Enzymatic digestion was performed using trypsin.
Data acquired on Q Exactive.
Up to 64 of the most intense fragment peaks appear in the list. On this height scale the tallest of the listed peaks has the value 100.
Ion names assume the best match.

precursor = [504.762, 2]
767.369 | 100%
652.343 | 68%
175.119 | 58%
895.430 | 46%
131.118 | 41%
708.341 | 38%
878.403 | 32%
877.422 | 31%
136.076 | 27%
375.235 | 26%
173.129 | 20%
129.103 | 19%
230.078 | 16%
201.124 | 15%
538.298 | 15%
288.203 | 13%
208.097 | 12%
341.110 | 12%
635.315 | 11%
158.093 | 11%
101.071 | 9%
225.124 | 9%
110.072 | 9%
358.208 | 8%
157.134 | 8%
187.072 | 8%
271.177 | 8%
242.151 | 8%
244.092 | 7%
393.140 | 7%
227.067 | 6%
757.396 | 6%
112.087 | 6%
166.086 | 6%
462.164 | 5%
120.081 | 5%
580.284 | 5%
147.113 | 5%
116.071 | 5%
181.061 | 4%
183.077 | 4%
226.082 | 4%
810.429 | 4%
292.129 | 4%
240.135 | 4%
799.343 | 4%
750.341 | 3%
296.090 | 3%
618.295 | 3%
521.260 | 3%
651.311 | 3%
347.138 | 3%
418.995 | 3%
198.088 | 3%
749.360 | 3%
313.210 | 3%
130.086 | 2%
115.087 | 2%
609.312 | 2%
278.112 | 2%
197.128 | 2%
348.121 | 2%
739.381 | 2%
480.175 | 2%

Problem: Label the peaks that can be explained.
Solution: 175.119 = y1; 288.203 = y2; 375.235 = y3; 538.298 = y4; 652.343 = y5; 767.369 = y6; 895.430 = y7; 242.151 = b2; 158.093 = y1-NH3; 271.177 = y2-NH3; 358.208 = y3-NH3; 635.315 = y5-NH3; 749.360 = y6-H2O; 750.341 = y6-NH3; 877.422 = y7-H2O; 878.403 = y7-NH3; 225.124 = b2-NH3; 173.129 = internal-SI-CO; 201.124 = internal-SI; 230.078 = internal-DN; 244.092 = internal-QD; 278.112 = internal-NY; 393.140 = internal-DNY; 480.175 = internal-DNYS; 101.071 = immonium Q; 112.087 = immonium R-NH3; 136.076 = immonium Y

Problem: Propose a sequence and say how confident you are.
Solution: {"IQDNYSIR": "confident"}